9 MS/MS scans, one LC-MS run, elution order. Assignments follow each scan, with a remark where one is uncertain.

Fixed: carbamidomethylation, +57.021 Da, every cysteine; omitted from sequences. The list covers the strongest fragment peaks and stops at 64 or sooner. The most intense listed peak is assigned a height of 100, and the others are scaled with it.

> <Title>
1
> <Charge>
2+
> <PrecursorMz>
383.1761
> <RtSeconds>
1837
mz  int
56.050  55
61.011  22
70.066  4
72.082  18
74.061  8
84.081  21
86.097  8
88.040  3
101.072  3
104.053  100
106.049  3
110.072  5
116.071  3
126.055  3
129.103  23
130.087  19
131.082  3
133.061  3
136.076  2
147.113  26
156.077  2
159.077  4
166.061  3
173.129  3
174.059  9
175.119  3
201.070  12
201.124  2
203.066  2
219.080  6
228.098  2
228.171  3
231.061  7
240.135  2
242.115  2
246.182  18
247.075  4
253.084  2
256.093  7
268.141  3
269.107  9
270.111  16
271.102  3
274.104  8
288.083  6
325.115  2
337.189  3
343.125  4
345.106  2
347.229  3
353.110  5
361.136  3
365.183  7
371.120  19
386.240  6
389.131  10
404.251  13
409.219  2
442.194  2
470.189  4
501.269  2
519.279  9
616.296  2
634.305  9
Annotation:
147.11 y1
246.18 y2
347.23 y3
404.25 y4
519.28 y5
634.31 y6
247.08 b2
129.10 y1-H2O
130.09 y1-NH3
228.17 y2-H2O
386.24 y4-H2O
501.27 y5-H2O
616.30 y6-H2O
219.08 a2
131.08 internal GT-CO
159.08 internal GT
173.13 internal TV-CO
201.12 internal TV
203.07 internal DD-CO
231.06 internal DD
256.09 internal DGT-H2O
274.10 internal DGT
288.08 internal DDG
389.13 internal DDGT
72.08 immonium V
74.06 immonium T
84.08 immonium K-NH3
88.04 immonium D
104.05 immonium M
Peptide candidates: {"MDDGTVK": "95%"}
Intensity explained: 60%; Precursor neutral mass: 764.338 Da

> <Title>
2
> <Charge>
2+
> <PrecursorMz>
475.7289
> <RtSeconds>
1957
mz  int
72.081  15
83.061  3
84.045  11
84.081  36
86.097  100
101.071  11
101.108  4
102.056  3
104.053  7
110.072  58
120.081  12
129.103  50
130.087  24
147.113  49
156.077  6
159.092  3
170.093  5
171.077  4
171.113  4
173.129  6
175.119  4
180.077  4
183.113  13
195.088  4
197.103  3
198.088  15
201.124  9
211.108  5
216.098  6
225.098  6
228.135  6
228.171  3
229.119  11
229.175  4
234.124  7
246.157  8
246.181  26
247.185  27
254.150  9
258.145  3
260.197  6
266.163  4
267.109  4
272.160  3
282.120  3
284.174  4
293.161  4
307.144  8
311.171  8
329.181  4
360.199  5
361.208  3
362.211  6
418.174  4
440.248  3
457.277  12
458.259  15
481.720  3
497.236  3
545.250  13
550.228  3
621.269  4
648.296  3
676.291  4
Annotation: -
Peptide candidates: none found
Precursor neutral mass: 949.443 Da

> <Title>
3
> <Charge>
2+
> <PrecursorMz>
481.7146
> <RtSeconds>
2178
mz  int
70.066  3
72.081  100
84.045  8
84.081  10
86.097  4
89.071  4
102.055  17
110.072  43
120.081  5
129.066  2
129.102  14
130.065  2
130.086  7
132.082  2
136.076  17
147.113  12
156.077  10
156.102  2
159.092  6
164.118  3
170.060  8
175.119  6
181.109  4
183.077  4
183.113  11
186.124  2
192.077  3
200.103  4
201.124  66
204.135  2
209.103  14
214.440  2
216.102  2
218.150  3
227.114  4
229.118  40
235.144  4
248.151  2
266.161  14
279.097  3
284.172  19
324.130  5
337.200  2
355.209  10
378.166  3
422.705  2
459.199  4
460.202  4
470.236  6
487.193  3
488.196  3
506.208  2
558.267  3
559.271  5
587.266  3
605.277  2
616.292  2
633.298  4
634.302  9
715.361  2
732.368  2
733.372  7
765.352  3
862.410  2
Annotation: -
Peptide candidates: unassigned
Precursor neutral mass: 961.415 Da

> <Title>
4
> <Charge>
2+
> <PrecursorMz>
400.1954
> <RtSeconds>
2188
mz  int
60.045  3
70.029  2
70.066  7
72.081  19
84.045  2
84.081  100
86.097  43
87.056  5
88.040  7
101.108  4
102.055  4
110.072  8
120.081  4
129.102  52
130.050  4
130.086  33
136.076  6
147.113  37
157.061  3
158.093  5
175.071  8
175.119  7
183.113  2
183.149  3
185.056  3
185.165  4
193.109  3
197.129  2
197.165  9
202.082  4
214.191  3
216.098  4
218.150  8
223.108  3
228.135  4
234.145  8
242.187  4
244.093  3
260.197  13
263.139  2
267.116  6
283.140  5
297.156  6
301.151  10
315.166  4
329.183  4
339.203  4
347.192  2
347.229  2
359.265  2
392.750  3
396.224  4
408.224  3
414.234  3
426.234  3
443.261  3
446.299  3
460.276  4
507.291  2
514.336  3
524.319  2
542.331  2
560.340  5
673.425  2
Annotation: -
Peptide candidates: none found
Precursor neutral mass: 798.376 Da

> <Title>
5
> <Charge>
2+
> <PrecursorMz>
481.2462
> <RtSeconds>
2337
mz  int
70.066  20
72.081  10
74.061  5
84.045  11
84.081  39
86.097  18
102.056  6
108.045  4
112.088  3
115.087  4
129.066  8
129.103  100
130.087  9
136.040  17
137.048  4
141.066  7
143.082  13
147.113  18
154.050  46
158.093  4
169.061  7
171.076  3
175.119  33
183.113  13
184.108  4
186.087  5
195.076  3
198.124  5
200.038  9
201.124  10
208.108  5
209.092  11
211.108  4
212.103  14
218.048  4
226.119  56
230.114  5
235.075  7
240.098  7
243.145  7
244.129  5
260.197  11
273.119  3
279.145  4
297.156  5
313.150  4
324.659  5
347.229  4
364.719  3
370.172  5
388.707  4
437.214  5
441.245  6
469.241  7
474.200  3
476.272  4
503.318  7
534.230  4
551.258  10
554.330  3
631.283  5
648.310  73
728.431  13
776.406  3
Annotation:
147.11 y1
260.20 y2
347.23 y3
476.27 y4
129.10 y1-H2O
130.09 y1-NH3
240.10 b2-H2O
102.06 a1
230.11 a2
72.08 immonium V
84.05 immonium E-H2O
84.08 immonium K-NH3
86.10 immonium L/I
Peptide candidates: {"EQEVESIK": "65%", "something else": "35%"}
Precursor neutral mass: 960.478 Da

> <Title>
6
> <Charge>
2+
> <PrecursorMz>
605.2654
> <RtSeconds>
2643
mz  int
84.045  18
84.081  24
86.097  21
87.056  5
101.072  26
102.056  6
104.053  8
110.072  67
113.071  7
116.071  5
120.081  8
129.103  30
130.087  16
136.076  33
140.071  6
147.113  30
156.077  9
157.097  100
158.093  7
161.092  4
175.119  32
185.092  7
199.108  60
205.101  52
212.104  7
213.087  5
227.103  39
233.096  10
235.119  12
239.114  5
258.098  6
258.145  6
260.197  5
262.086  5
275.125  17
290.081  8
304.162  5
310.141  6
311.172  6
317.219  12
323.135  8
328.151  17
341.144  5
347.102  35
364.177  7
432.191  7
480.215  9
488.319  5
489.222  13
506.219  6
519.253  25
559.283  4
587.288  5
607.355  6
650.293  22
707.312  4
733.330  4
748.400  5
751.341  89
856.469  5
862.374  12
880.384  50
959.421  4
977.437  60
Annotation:
147.11 y1
506.22 y4
129.10 y1-H2O
130.09 y1-NH3
212.10 b2-H2O
213.09 b2-NH3
101.07 a1
84.05 immonium E-H2O
84.08 immonium K-NH3
87.06 immonium N
102.06 immonium E
Peptide candidates: {"QTGTNTTEDDK": "50%", "something else": "50%"}
Precursor neutral mass: 1208.516 Da

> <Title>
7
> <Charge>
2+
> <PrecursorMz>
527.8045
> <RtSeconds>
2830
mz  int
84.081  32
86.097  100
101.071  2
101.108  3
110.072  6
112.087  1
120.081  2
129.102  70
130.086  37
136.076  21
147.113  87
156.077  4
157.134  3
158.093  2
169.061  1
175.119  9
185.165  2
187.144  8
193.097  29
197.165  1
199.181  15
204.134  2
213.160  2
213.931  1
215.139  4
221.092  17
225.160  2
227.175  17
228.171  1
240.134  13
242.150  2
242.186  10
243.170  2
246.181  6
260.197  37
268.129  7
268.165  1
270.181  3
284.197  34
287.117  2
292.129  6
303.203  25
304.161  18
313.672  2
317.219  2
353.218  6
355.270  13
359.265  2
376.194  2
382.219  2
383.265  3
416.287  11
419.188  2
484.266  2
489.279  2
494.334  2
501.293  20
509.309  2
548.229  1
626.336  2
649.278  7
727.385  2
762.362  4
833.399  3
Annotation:
175.12 y1
376.19 y3
489.28 y4
626.34 y5
313.67 y5(2+)
727.39 y6
215.14 b2
158.09 y1-NH3
187.14 a2
86.10 immonium L/I
110.07 immonium H
112.09 immonium R-NH3
Peptide candidates: {"TLITHLSNR": "70%", "something else": "30%"}
Precursor neutral mass: 1053.594 Da

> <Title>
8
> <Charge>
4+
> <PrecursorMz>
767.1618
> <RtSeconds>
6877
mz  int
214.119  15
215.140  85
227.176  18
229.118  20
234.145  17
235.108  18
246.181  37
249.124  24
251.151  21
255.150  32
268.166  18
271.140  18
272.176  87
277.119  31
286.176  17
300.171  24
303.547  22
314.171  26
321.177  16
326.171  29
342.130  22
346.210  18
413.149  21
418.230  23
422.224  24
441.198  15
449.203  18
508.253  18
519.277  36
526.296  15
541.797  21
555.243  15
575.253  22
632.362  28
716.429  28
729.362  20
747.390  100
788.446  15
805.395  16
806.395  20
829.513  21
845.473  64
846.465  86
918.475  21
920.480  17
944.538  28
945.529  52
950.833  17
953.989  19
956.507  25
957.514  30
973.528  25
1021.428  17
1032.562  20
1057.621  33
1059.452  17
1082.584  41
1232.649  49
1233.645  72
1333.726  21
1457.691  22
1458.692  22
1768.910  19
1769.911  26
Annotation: -
Peptide candidates: unknown
Precursor neutral mass: 3064.618 Da

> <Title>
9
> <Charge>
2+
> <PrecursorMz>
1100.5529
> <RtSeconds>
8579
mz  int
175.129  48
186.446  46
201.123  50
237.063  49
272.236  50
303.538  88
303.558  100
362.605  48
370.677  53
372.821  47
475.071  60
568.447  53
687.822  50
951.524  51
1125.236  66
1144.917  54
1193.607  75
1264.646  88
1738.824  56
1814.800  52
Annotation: -
Peptide candidates: unknown
Precursor neutral mass: 2199.091 Da

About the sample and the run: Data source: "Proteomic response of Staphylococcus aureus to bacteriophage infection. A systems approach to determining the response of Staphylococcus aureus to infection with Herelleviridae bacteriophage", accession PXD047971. The origin of the sample is Staphylococcus aureus. Protein digestion was performed with trypsin. Recorded on Q Exactive HF.